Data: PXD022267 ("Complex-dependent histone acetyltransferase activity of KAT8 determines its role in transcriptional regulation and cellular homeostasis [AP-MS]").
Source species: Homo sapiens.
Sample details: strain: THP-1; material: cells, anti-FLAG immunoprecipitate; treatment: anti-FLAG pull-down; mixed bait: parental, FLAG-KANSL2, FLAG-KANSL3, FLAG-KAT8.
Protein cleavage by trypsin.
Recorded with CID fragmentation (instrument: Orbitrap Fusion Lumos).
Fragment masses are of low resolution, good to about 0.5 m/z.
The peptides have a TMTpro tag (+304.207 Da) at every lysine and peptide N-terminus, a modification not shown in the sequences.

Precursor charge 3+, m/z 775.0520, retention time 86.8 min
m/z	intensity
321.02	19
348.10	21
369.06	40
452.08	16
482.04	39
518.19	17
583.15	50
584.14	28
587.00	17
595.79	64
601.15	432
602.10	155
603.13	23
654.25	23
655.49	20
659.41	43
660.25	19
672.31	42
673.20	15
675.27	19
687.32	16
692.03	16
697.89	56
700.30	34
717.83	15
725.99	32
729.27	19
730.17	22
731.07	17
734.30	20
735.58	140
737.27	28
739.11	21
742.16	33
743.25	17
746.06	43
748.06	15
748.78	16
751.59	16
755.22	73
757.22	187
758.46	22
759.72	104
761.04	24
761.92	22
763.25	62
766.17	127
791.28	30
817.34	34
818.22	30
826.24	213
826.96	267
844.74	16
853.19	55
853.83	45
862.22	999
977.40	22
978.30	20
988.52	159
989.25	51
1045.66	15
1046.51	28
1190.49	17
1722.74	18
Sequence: NVSTGDVNVEM(ox)NAAPGVDLT [fairly confident]
PTMs: oxidation on M11
Molecular formula: C90[13C]7H160N24[15N]2O37S
Calculated monoisotopic mass: 2322.1334 Da
Mass error: +0.3 ppm
Matched intensity: 52%
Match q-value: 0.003
Protein match: Keratin, type I cytoskeletal 10 (KRT10, P13645)
Protein's organism: Homo sapiens
Explained peaks:
- y3, 348.10
- y6-H2O, 583.15
- y6, 601.15
- y6 M+1, 602.10
- y7-H2O, 654.25
- y7, 672.31
- y7 M+1, 673.20
- b5, 763.25
- b13-H2O²⁺, 817.34
- b13²⁺, 826.24
- b14²⁺, 862.22
- b7, 977.40
- b17²⁺, 988.52
- b14, 1722.74